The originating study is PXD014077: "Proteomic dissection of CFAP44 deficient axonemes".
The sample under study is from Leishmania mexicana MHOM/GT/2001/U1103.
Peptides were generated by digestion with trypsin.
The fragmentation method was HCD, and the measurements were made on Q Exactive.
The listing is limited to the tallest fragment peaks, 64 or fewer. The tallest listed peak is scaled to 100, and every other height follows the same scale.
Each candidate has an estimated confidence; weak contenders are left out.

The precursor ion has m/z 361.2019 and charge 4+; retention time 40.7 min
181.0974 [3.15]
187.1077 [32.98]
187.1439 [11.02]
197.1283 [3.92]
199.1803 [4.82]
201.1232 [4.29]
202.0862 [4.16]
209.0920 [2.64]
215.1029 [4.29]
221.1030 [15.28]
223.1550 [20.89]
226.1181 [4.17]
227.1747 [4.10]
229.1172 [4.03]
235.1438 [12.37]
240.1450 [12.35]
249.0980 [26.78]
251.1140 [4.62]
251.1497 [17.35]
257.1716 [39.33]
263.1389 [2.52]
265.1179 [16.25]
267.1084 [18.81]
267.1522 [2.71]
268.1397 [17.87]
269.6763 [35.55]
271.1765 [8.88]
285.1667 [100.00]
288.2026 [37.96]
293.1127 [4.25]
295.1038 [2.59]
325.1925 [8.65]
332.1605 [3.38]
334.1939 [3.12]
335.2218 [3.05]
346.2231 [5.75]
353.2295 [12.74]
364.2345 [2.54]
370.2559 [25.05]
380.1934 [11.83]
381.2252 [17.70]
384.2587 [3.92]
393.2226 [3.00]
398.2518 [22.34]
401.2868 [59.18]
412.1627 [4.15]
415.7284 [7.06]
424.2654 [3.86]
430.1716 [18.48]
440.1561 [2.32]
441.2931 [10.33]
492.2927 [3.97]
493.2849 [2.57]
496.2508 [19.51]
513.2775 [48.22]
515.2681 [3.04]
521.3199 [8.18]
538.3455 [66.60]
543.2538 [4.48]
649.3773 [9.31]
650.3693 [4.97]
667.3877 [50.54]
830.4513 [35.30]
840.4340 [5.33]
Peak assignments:
288.20: y2
401.29: y3
538.35: y4
269.68: y4²⁺
667.39: y5
334.19: y5²⁺
830.45: y6
415.73: y6²⁺
285.17: b2
398.25: b3
513.28: b4
271.18: y2-NH3
384.26: y3-NH3
521.32: y4-NH3
649.38: y5-H2O
325.19: y5-H2O²⁺
268.14: b2-NH3
381.23: b3-NH3
496.25: b4-NH3
257.17: a2
370.26: a3
187.11: internal DV-CO
199.18: internal IL-CO
201.12: internal LD-CO
215.10: internal DV
223.16: internal HI-CO
227.17: internal IL
229.12: internal LD
235.14: internal VY-CO
249.10: internal EH-H2O
251.15: internal HI
263.14: internal VY
265.12: internal YE-CO
267.11: internal EH
293.11: internal YE
364.23: internal HIL
380.19: internal EHI
412.16: internal YEH-H2O
430.17: internal YEH
543.25: internal YEHI
Assignment: RQLDVYEHILR
Estimated confidence: 99%
Modified residues: none | Bonds covered: 8 of 10 | Protein: Paraflagellar rod protein-like protein (LMXM_27_1850, E9AZ87) | Location: 212-222 | Order taken from the database: R1-Q2, L10-R11